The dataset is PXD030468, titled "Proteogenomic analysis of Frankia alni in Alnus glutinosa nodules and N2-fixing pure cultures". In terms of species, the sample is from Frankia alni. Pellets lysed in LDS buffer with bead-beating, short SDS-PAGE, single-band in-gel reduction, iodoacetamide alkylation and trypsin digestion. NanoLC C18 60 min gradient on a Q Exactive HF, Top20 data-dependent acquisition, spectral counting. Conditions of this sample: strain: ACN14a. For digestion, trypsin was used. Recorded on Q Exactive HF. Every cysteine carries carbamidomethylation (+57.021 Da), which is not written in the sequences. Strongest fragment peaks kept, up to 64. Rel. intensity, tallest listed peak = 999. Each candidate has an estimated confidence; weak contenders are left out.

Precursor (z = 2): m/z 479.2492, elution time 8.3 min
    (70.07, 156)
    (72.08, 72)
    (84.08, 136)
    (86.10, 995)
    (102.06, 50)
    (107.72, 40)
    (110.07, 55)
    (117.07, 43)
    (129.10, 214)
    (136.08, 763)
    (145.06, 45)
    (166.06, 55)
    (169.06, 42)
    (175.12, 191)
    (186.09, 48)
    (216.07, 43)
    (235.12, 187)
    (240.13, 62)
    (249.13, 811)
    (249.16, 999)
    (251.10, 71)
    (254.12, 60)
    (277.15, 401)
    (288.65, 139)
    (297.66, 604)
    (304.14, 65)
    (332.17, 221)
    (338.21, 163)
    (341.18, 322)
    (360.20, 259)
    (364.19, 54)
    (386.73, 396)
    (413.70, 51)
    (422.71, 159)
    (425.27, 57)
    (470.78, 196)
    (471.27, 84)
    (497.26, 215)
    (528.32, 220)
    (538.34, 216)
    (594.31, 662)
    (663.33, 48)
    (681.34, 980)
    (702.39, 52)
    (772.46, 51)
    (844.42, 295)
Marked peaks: 70.07: imm P, 86.10: imm L/I, 110.07: imm H, 136.08: imm Y, 175.12: y1, 186.09: int. GQ, 235.12: int. PH, 249.13: y4++, 249.16: a2, 251.10: int. YS, 277.15: b2, 297.66: y5++, 332.17: y6-H2O++, 341.18: y6++, 360.20: y3, 364.19: b3, 413.70: y7-H2O++, 422.71: y7++, 497.26: y4, 594.31: y5, 663.33: y6-H2O, 681.34: y6
Assignment: IYSPHGQR
P(correct): 0.99
Modifications: none
Elemental formula: C42H64N14O12
Calculated monoisotopic mass: 956.4828 Da
Precursor mass error: +1.1 ppm
Share of listed intensity explained: 75%
Protein match: Pyruvate dehydrogenase E1 component (aceE, Q0RFQ0)
Residues: 559-566
Neutral mass: 956.484 Da
Order taken from the database: G6-Q7